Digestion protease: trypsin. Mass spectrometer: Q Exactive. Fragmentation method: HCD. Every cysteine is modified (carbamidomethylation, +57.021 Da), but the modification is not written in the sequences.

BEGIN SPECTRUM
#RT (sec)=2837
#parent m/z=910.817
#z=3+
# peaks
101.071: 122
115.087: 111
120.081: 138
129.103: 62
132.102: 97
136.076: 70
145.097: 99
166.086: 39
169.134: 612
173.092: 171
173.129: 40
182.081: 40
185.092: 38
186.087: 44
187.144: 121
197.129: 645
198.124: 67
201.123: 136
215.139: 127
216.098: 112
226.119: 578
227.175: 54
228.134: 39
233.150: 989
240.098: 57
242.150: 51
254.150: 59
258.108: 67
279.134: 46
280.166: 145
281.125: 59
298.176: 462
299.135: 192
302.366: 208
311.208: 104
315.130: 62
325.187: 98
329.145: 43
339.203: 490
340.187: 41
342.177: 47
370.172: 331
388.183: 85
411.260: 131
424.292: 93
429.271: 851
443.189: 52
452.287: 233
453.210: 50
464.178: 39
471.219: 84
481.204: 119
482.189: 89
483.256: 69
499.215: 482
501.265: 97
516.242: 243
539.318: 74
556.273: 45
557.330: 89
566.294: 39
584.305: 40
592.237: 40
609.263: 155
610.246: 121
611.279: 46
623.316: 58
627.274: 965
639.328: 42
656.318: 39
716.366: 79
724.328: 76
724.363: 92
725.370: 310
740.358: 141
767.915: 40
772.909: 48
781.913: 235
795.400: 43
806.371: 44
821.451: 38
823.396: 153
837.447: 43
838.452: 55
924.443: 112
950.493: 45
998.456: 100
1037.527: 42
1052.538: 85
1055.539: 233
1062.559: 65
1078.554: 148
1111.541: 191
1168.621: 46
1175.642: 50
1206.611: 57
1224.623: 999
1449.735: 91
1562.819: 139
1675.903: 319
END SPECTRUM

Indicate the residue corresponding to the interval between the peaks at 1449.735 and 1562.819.
A gap of 113.084 fits leucine or isoleucine (L/I), residue mass 113.084.

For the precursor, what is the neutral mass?
First m/z − 1.00728, then × 3: 2729.429 Da.

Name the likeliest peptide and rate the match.
TASQLTSDGHLLPQIIPSNAEQPVTL - 0.99

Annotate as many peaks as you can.
b12: 1224.623
y2: 233.150
int(PSNAEQ): 627.274
y4: 429.271
int(PV): 197.129
int(PV-CO): 169.134
int(PQ): 226.119
int(LPQ): 339.203
int(PSNAE): 499.215
int(IPS): 298.176
b4-H2O: 370.172
b16: 1675.903
b14++: 725.370
b15++: 781.913
int(LLPQ): 452.287
y10: 1055.539
int(PSN): 299.135
b11: 1111.541
b2: 173.092
b21-H2O++: 1078.554
int(IPS-H2O): 280.166
b15: 1562.819
int(VT): 201.123
y4-H2O: 411.260
y2-H2O: 215.139
imm. Q: 101.071
int(SQ): 216.098
b10: 998.456
a2: 145.097
int(QPV): 325.187
y1: 132.102
b5: 501.265
b14: 1449.735
y5: 557.330
b4: 388.183
b14-H2O++: 716.366
y5-H2O: 539.318
b5-H2O: 483.256
int(EQ): 258.108
int(PQ-CO): 198.124
int(NAE): 315.130
int(PSN-H2O): 281.125
int(EQ-H2O): 240.098
b12-H2O: 1206.611
b16++: 838.452
int(LL): 227.175
int(NAEQ): 443.189
int(QL): 242.150
b15-H2O++: 772.909
y11: 1168.621
b11++: 556.273
int(NA): 186.087
int(AEQ): 329.145
y10-H2O: 1037.527
b6-H2O: 584.305
int(VT-CO): 173.129
int(PS): 185.092

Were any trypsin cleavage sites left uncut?
There are none.

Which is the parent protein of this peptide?
Membrane protein insertase YidC (yidC, Q5ZR81), residues 37 to 62.

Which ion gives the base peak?
m/z 1224.623 is b12: the first 12 residues (TASQLTSDGHLL), charge 1+.

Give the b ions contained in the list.
b2, b4, b5, b10, b11, b12, b14, b15 and b16.